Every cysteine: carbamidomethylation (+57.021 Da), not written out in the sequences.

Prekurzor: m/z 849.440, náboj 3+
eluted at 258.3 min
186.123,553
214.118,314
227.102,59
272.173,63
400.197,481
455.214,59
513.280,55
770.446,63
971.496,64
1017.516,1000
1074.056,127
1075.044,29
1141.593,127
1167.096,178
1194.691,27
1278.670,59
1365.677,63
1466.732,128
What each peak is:
a2: 186.123
b2: 214.118
internal PE: 227.102
b3: 400.197
internal PEVE: 455.214
b4: 513.280
y8: 971.496
y18 2+: 1017.516
y19 2+: 1074.056
y10: 1141.593
y20 2+: 1167.096
y12: 1365.677
y13: 1466.732
Candidates:
1) NVWLPEVEITSHGLASYITFNR 90%
Matched intensity: 93%
Backbone bonds with an ion: 7 of 21
Source protein: DNA gyrase subunit B (gyrB, P13364)
Position in protein: 660-681
Organism: Pseudomonas putida
Neutral mass: 2545.298 Da
Order taken from the database: N1-V2, P5-I9, S11-H12, G13-L14, A15-R22

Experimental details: Source organism: Pseudomonas putida KT2440. Sample conditions: strain: PaW85 (KT2440 isogenic); material: whole cells; genotype: rluA deletion; medium: M9 glucose + casamino acids; time: mid-log phase. Digested with trypsin. The mass spectrometer used for acquisition was LTQ Orbitrap XL.